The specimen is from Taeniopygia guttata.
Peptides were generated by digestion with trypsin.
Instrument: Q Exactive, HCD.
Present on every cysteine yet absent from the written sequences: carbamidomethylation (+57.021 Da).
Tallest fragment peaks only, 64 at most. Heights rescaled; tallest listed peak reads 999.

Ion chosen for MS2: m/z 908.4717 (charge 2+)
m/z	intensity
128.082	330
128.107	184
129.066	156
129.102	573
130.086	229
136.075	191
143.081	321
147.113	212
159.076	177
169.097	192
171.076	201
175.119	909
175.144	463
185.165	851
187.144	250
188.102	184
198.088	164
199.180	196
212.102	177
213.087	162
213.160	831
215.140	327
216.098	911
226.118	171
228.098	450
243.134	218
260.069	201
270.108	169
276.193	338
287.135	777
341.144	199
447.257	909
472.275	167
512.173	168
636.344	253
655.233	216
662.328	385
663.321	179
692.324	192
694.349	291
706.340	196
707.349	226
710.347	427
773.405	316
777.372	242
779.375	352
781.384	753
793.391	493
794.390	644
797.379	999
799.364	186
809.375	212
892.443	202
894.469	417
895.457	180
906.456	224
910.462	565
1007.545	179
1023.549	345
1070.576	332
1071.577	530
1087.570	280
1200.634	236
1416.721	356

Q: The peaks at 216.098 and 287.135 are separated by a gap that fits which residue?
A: Gap 71.037: alanine (A), residue mass 71.037.

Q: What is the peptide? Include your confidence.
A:
* SQALSELSNLHAYNLR (0.99)

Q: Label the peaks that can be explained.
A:
136.075 → immonium Y
175.119 → y1
188.102 → a2
198.088 → b2-H2O
216.098 → b2
270.108 → b3-NH3
287.135 → b3
636.344 → y5
773.405 → y6
1087.570 → y9
1416.721 → y12